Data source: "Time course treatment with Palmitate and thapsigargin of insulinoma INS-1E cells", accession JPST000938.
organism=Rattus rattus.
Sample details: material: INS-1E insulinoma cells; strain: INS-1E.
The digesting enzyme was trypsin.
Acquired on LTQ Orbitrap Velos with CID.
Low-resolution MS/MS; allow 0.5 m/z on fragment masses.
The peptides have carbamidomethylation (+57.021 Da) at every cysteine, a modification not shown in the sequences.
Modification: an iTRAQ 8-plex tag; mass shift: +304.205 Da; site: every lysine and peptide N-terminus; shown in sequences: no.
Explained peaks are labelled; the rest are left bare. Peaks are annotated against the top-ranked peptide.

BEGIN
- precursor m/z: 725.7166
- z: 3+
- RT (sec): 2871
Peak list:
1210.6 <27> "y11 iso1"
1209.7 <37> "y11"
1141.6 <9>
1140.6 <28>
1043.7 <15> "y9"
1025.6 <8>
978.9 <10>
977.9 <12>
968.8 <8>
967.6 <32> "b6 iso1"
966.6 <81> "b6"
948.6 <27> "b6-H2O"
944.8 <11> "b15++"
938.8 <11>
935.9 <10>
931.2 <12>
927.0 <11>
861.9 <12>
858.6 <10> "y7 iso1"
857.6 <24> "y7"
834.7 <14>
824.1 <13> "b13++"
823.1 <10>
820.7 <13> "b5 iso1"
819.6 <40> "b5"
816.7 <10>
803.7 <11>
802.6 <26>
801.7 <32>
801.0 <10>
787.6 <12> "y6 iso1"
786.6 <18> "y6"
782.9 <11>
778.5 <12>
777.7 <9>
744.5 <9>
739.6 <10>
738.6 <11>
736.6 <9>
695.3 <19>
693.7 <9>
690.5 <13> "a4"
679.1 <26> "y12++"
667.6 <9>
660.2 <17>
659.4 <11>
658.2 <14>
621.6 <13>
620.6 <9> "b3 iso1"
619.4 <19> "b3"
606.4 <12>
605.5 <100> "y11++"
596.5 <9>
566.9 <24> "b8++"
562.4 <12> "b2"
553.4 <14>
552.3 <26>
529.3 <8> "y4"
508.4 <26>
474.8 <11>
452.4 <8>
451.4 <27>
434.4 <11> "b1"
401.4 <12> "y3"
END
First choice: EQGVTFPS[-18.0106]GEAQEQLIR
Confidence: 0.80
Runners-up: EQGVTFPSGE[-18.0106]AQEQLIR (prob. 0.10)
Same sequence; the site is what is uncertain.